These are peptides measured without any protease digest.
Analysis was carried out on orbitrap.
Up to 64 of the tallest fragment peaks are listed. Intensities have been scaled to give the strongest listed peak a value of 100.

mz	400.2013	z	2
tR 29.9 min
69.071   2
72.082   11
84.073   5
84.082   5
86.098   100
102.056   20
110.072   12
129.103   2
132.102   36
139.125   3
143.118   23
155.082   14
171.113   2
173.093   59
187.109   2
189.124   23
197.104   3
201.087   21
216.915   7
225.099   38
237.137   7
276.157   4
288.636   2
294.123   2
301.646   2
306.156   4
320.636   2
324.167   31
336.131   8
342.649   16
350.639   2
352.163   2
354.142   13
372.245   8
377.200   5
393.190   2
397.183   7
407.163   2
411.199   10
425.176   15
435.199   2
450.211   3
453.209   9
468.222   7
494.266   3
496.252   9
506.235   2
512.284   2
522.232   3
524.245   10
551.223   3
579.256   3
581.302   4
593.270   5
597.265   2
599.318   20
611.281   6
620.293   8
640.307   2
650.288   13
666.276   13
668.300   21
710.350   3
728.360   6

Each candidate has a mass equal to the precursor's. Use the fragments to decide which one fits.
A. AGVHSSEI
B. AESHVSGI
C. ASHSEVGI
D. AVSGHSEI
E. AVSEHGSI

AESHVSGI, option B. b and y ions with a match: 3 for A, 11 for B, 5 for C, 4 for D and 6 for E.

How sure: high
Annotation:
72.082	imm. V
86.098	imm. L/I
102.056	imm. E
110.072	imm. H
132.102	y_1
171.113	y_2-H2O
173.093	a_2
187.109	int. VS
189.124	y_2
197.104	int. SH-CO
201.087	b_2
225.099	int. SH
237.137	int. HV
276.157	y_3
306.156	int. SHV-H2O
324.167	int. SHV
336.131	int. ESH-H2O
354.142	int. ESH
397.183	a_4
407.163	b_4-H2O
411.199	int. SHVS
425.176	b_4
453.209	int. ESHV
496.252	a_5
506.235	b_5-H2O
512.284	y_5
524.245	b_5
581.302	y_6-H2O
593.270	b_6-H2O
599.318	y_6
611.281	b_6
640.307	a_7
650.288	b_7-H2O
668.300	b_7
710.350	y_7-H2O
728.360	y_7